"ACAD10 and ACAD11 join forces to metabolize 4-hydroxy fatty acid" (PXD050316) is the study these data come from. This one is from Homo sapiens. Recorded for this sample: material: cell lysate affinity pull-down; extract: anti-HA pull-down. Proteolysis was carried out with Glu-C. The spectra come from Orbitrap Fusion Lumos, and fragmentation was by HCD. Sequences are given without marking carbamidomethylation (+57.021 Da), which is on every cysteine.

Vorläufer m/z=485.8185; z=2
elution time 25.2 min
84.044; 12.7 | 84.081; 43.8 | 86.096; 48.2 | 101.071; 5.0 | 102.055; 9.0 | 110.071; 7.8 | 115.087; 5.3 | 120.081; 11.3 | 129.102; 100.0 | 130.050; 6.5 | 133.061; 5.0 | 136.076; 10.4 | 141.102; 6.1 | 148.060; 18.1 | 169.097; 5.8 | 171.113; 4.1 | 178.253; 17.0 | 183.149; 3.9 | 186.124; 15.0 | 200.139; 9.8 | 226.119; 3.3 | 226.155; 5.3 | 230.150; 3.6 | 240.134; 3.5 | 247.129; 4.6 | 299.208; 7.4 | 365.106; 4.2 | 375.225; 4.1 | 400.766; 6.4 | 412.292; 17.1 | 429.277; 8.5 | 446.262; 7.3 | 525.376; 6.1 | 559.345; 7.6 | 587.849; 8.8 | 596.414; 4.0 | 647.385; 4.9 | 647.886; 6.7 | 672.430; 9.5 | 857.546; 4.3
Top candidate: IGKLLAKVE, almost certain
Modified residues: none | Bonds covered: 8 of 8 | Protein match: Putative RNA-binding protein Luc7-like 2 (LUC7L2, Q9Y383) | Organism: Homo sapiens | Order not shown by the fragments: none
Peak annotations: 148.060 y1 +E, 247.129 y2 +V, 375.225 y3 +K, 446.262 y4 +A, 559.345 y5 +L, 672.430 y6 +L, 400.766 y7 2+ +K, 857.546 y8 +G, 429.277 y8 2+, 171.113 b2 +IG, 299.208 b3 +K, 412.292 b4 +L, 525.376 b5 +L, 596.414 b6 +A, 130.050 y1-H2O, 84.044 imm E-H2O, 84.081 imm K-NH3, 86.096 imm L/I, 102.055 imm E